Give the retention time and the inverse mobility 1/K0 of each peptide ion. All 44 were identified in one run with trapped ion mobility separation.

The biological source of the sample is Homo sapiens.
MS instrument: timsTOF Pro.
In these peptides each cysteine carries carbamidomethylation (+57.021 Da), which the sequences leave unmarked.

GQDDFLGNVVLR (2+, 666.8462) RT 69.6 min; 1/K0 = 0.972
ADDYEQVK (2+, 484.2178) RT 19.0 min; 1/K0 = 0.834
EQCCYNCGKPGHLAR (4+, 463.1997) RT 18.7 min; 1/K0 = 0.799
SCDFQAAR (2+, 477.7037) RT 19.2 min; 1/K0 = 0.805
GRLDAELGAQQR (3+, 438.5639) RT 28.1 min; 1/K0 = 0.780
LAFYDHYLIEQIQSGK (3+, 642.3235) RT 71.5 min; 1/K0 = 0.880
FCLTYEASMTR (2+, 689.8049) RT 55.6 min; 1/K0 = 0.969
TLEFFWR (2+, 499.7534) RT 73.5 min; 1/K0 = 0.819
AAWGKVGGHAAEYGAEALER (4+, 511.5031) RT 43.3 min; 1/K0 = 0.817
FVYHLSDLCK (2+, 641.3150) RT 47.7 min; 1/K0 = 0.950
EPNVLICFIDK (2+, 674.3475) RT 77.9 min; 1/K0 = 0.948
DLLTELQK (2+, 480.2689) RT 58.6 min; 1/K0 = 0.843
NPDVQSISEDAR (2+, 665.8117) RT 35.1 min; 1/K0 = 0.948
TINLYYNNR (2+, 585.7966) RT 41.3 min; 1/K0 = 0.917
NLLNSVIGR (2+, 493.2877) RT 58.4 min; 1/K0 = 0.835
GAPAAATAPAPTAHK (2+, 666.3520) RT 20.1 min; 1/K0 = 0.998
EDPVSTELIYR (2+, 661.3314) RT 55.6 min; 1/K0 = 0.952
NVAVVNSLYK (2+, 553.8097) RT 44.6 min; 1/K0 = 0.872
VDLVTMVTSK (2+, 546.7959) RT 61.5 min; 1/K0 = 0.867
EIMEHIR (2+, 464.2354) RT 24.5 min; 1/K0 = 0.809
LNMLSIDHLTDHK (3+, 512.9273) RT 52.5 min; 1/K0 = 0.788
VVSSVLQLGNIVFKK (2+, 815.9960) RT 76.6 min; 1/K0 = 1.147
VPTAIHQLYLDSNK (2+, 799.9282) RT 46.8 min; 1/K0 = 1.089
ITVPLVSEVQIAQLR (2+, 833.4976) RT 86.3 min; 1/K0 = 1.068
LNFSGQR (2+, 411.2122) RT 23.8 min; 1/K0 = 0.764
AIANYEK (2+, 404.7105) RT 16.3 min; 1/K0 = 0.767
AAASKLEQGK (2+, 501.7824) RT 48.2 min; 1/K0 = 0.844
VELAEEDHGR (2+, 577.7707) RT 18.9 min; 1/K0 = 0.902
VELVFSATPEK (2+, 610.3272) RT 54.4 min; 1/K0 = 0.921
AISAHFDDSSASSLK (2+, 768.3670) RT 38.3 min; 1/K0 = 1.051
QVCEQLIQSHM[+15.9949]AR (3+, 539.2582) RT 29.6 min; 1/K0 = 0.837
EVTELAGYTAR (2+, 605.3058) RT 41.0 min; 1/K0 = 0.925
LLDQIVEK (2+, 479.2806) RT 45.1 min; 1/K0 = 0.842
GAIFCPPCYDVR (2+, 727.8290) RT 58.4 min; 1/K0 = 0.985
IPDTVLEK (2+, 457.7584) RT 36.8 min; 1/K0 = 0.813
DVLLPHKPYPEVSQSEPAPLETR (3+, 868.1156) RT 56.4 min; 1/K0 = 1.009
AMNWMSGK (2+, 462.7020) RT 36.1 min; 1/K0 = 0.797
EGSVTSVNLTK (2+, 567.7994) RT 33.3 min; 1/K0 = 0.887
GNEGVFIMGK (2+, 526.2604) RT 46.6 min; 1/K0 = 0.862
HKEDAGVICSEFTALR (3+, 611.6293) RT 50.1 min; 1/K0 = 0.845
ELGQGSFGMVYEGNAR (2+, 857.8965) RT 56.7 min; 1/K0 = 1.069
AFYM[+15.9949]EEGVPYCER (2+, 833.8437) RT 48.7 min; 1/K0 = 1.055
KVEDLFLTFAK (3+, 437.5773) RT 70.1 min; 1/K0 = 0.772
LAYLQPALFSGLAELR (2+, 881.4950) RT 98.5 min; 1/K0 = 1.111